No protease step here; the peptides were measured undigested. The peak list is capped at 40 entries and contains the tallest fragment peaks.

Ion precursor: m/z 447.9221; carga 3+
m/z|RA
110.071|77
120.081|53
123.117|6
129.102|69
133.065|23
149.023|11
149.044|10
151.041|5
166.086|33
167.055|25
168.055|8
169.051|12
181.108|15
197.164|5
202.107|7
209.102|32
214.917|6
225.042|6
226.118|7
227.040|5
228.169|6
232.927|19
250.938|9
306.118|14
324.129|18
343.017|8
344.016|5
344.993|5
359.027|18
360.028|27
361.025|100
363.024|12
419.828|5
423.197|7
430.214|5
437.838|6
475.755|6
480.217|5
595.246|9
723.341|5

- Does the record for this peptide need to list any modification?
  No reportable modification.

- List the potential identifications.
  {"HADVGDKVKIIF": "very strong"}

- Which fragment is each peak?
  166.09 -> y1+, 209.10 -> b2+, 324.13 -> b3+, 423.20 -> b4+, 480.22 -> b5+, 595.25 -> b6+, 723.34 -> b7+, 475.76 -> b9++, 306.12 -> b3-H2O+, 181.11 -> a2+, 110.07 -> H immonium, 120.08 -> F immonium